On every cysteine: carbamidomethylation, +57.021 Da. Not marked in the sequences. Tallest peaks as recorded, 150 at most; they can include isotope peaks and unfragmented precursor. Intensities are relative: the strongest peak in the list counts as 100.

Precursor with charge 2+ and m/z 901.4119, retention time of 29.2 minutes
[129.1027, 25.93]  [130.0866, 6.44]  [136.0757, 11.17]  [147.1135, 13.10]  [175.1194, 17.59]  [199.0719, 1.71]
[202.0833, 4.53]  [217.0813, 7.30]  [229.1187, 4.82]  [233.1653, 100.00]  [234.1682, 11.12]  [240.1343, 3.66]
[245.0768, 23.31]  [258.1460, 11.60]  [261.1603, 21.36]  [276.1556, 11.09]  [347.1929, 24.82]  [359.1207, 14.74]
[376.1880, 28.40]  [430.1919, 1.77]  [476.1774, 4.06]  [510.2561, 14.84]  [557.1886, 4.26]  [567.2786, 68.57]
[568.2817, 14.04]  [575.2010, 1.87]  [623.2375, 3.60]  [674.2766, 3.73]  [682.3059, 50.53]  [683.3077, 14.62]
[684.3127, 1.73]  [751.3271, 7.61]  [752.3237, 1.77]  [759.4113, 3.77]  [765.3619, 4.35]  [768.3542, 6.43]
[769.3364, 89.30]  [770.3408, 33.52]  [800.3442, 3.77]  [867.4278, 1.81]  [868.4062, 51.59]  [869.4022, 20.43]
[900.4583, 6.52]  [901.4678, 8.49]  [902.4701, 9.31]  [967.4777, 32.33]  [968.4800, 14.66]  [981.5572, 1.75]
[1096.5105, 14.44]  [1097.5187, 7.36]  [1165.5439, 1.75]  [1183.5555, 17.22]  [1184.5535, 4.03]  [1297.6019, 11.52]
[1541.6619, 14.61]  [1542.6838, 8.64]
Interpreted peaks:
y1+ +K	147.1135
y2+ +E	276.1556
y3+ +A	347.1929
y4+ +Y	510.2561
y5+ +G	567.2786
y6+ +N[+0.9840]	682.3059
y7+ +S	769.3364
y8+ +V	868.4062
y9+ +V	967.4777
y10+ +E	1096.5105
y11+ +S	1183.5555
y12+ +N	1297.6019
y14+ +DE	1541.6619
b2+ +FI	261.1603
b3+ +D	376.1880
y1-H2O+	129.1027
y1-NH3+	130.0866
y2-H2O+	258.1460
y7-H2O+	751.3271
y11-H2O+	1165.5439
a2+	233.1653
int SE-H2O	199.0719
int NS	202.0833
int SE	217.0813
int ID	229.1187
int DE	245.0768
int DEN	359.1207
int NSEV	430.1919
imm. Y	136.0757
a2+ isotope	234.1682
y5+ isotope	568.2817
y6+ isotope	683.3077
y6+ 2nd isotope	684.3127
y7-H2O+ isotope	752.3237
y7+ isotope	770.3408
y8+ isotope	869.4022
y9+ isotope	968.4800
y10+ isotope	1097.5187
y11+ isotope	1184.5535
Sequence: FIDENSEVVSN[+0.9840]GYAEK [confident]
Modified residues: deamidation on N11
Calculated monoisotopic mass: 1800.8054 Da
Precursor mass error: +2.1 ppm
Cleavages seen: 14 of 15
Protein match: glutamine--tRNA ligase (LMXM_15_1440, E9AQD9)
Location: 499-514
Protein's organism: Leishmania mexicana
Measured neutral mass: 1800.809 Da

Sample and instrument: Origin (species): Leishmania mexicana MHOM/GT/2001/U1103. The study defines the protein composition of the Leishmania mexicana promastigote flagellum. Promastigotes were deflagellated by calcium shock and mechanical shearing; isolated flagella and deflagellated cell bodies were each split into detergent-soluble and detergent-insoluble fractions, and the four fractions were compared by label-free spectral index quantitation (SINQ) to find proteins enriched in each. Recorded for this sample: run type: fraction series; time: promastigote stage; material: deflagellated cell bodies; extract: detergent-soluble (1% octylglucoside supernatant); fraction: gel slice 3. Proteolysis was carried out with trypsin. Spectrometer: Q Exactive.